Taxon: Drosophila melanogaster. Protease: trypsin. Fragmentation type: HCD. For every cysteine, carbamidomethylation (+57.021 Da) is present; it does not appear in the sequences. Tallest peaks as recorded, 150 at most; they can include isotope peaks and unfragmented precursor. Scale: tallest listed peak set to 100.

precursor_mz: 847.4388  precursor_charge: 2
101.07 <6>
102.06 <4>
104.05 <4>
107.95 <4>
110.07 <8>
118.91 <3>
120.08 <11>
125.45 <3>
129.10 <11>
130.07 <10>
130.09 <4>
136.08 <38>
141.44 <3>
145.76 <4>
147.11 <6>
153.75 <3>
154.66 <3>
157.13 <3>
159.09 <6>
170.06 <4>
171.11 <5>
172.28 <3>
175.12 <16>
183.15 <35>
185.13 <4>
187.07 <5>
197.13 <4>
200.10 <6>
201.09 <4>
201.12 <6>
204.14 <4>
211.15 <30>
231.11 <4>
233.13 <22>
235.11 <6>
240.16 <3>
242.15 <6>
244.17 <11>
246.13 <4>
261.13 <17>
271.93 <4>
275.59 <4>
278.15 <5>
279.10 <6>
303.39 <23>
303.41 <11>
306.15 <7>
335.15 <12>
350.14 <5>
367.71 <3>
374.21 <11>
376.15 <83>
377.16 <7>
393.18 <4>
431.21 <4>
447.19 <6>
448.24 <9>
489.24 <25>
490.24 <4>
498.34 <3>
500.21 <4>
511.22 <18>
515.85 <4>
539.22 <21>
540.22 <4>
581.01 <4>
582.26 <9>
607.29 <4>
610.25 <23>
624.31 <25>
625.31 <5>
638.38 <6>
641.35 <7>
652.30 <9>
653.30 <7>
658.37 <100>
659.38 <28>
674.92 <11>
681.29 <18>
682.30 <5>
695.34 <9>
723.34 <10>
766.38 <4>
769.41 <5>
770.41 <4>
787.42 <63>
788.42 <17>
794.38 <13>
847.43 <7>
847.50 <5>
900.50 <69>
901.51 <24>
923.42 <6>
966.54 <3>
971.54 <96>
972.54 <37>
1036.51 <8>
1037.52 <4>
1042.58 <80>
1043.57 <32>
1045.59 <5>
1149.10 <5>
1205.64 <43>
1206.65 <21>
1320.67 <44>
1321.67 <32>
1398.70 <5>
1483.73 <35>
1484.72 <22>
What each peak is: imm. E 102.06 | imm. Y 136.08 | int. AL-CO 157.13 | y1 175.12 | a2 183.15 | int. AL 185.13 | b2 211.15 | int. PY-CO 233.13 | int. YA 235.11 | int. PY 261.13 | int. YD 279.10 | int. YAA 306.15 | y2 335.15 | int. DYA 350.14 | b3 374.21 | int. PYD 376.15 | int. PYD iso1 377.16 | y3-NH3 431.21 | y3 448.24 | b4 489.24 | b4 iso1 490.24 | int. PYDY 539.22 | int. PYDY iso1 540.22 | int. PYDYA 610.25 | a5 624.31 | a5 iso1 625.31 | y5-NH3 641.35 | b5 652.30 | b5 iso1 653.30 | y5 658.37 | y5 iso1 659.38 | int. PYDYAA 681.29 | int. PYDYAA iso1 682.30 | a6 695.34 | b6 723.34 | a7 766.38 | y6-H2O 769.41 | y6-H2O iso1 770.41 | y6 787.42 | y6 iso1 788.42 | b7 794.38 | y7 900.50 | y7 iso1 901.51 | y8 971.54 | y8 iso1 972.54 | b9 1036.51 | b9 iso1 1037.52 | y9 1042.58 | y9 iso1 1043.57 | y10 1205.64 | y10 iso1 1206.65 | y11 1320.67 | y11 iso1 1321.67 | y12 1483.73 | y12 iso1 1484.72
Top candidate: LPYDYAALEPIICR (99%)
Error: +5.0 ppm
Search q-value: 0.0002
Protein: Superoxide dismutase [Mn], mitochondrial (Sod2, Q00637)
Location: 24-37
Precursor neutral mass: 1692.863 Da
Residues the ladder does not order: L1-P2, P10-I11